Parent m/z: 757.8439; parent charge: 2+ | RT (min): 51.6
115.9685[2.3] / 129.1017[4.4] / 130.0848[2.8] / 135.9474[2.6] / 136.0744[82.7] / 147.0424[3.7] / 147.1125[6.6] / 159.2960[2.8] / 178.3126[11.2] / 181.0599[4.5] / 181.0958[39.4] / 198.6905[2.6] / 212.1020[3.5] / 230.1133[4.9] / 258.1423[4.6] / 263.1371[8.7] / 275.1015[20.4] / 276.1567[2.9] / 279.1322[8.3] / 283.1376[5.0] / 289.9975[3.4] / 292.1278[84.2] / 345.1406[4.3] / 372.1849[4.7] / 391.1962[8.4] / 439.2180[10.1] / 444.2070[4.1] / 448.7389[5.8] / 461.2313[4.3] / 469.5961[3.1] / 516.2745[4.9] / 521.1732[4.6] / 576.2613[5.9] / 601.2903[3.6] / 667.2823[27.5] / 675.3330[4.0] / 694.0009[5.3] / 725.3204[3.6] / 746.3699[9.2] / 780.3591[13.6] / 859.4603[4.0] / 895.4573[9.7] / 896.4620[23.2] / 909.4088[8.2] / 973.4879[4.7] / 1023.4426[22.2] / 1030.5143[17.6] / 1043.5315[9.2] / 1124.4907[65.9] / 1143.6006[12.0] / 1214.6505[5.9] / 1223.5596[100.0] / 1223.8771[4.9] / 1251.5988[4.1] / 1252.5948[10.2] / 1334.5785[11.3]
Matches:
1. YQVTNEIC[+125.0477]YEK: near certain, 99%
Mods: N-ethylmaleimide on C8
Molecular formula: C67H99N15O23S
Monoisotopic mass: 1513.6759 Da
Bond coverage: 8 of 10
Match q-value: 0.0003
Precursor neutral mass: 1513.673 Da
Order not fixed by the main ion series: Y1-Q2, I7-C8
Labelled peaks: 147.1125: y1 | 276.1567: y2 | 439.2180: y3 | 780.3591: y5 | 909.4088: y6 | 1023.4426: y7 | 1124.4907: y8 | 1223.5596: y9 | 292.1278: b2 | 391.1962: b3 | 129.1017: y1-18 | 130.0848: y1-17 | 258.1423: y2-18 | 275.1015: b2-17 | 345.1406: int. TNE | 444.2070: int. VTNE | 521.1732: int. C[+125.0477]YE | 136.0744: Imm-Y

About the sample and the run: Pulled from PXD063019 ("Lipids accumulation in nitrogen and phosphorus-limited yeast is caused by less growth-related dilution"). Species in the dataset: Yarrowia lipolytica and Rhodotorula toruloides. Conditions of this sample: strain: IFO0880; material: cells; method: label-free data-dependent acquisition, Orbitrap Fusion Lumos. The digestion used trypsin. For these spectra the fragmentation method was HCD.